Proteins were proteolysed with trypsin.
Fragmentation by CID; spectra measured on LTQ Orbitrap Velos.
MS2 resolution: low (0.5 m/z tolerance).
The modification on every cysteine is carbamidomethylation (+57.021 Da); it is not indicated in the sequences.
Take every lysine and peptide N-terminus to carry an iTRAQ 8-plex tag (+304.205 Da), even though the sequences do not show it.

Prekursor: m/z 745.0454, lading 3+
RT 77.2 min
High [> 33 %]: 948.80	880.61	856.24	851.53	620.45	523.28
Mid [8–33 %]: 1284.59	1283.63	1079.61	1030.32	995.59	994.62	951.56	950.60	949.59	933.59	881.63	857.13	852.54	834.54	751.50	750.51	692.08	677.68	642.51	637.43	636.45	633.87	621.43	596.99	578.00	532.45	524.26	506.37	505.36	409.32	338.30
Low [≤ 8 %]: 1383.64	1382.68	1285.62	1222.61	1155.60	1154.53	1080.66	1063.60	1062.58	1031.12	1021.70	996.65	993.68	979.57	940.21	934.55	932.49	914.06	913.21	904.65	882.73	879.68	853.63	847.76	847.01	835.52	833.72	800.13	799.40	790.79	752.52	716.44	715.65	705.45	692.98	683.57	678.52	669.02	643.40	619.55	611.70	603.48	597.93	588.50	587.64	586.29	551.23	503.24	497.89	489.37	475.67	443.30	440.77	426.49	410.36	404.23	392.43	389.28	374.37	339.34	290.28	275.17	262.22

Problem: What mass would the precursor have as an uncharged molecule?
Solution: 2232.114 Da, where the mass equals 3 times (m/z − 1.00728).

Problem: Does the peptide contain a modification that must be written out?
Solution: The answer is no.

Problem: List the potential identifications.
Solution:
#1 SLDLFNCEVTNLNAYR (near certain)

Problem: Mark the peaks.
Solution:
  338.30 y2
  392.43 b1
  409.32 y3
  410.36 y3 M+1
  505.36 b2 or y4-H2O
  523.28 y4
  524.26 y4 M+1
  578.00 b7^2+
  620.45 b3 or y10^2+
  636.45 y5
  637.43 y5 M+1
  642.51 b8^2+
  677.68 y11^2+
  692.08 b9^2+
  750.51 y6
  751.50 y6 M+1
  834.54 y7-NH3
  835.52 y7-NH3 M+1
  851.53 y7
  852.54 y7 M+1
  856.24 b12^2+
  880.61 b5
  881.63 b5 M+1
  933.59 y8-NH3
  934.55 y8-NH3 M+1
  948.80 b14^2+
  950.60 y8
  951.56 y8 M+1
  994.62 b6
  995.59 b6 M+1
  1030.32 b15^2+
  1079.61 y9
  1080.66 y9 M+1
  1283.63 b8
  1284.59 b8 M+1
  1382.68 b9
  1383.64 b9 M+1

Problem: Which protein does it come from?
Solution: Acidic leucine-rich nuclear phosphoprotein 32 family member A (Anp32a, P49911, Rattus norvegicus), residues 117 to 132.

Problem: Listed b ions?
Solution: b1, b5, b6, b7, b8, b9, b12, b14 and b15.